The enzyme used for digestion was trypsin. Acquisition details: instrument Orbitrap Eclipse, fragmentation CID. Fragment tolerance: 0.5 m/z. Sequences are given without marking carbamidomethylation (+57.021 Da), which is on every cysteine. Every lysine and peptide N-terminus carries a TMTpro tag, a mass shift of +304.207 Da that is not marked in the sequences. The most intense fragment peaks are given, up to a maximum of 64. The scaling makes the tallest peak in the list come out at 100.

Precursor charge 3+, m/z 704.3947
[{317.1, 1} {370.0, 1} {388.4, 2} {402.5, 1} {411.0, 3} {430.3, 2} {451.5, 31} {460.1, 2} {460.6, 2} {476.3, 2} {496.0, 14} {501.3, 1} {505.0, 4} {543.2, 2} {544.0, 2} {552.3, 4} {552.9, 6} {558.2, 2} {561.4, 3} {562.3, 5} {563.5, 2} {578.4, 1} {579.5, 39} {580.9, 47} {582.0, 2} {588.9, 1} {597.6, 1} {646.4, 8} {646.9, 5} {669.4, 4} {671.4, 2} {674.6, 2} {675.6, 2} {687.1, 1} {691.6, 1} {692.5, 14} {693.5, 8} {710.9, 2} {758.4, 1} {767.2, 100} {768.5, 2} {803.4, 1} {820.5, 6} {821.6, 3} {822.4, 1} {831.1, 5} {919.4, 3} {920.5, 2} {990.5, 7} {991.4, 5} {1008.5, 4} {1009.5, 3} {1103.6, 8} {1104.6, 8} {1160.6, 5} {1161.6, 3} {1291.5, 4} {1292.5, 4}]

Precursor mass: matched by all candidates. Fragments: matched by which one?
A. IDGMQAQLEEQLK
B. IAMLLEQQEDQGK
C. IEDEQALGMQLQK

C, sequence IEDEQALGMQLQK.

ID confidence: firm, 99%
Matched peaks: y1 at 451.5 | y2 at 579.5 | y3 at 692.5 | y4 at 820.5 | y4(2+) at 411.0 | y5(2+) at 476.3 | y6 at 1008.5 | y6(2+) at 505.0 | b5 at 919.4 | b6 at 990.5 | b6(2+) at 496.0 | b7 at 1103.6 | b8 at 1160.6 | b8(2+) at 580.9 | b9 at 1291.5 | b9(2+) at 646.4 | b11(2+) at 767.2 | b12(2+) at 831.1 | y2-NH3 at 562.3 | y7-NH3 at 1104.6 | y2-NH3 isotope at 563.5 | y3 isotope at 693.5 | y4 isotope at 821.6 | b5 isotope at 920.5 | b6 isotope at 991.4 | y6 isotope at 1009.5 | b8 isotope at 1161.6 | b9 isotope at 1292.5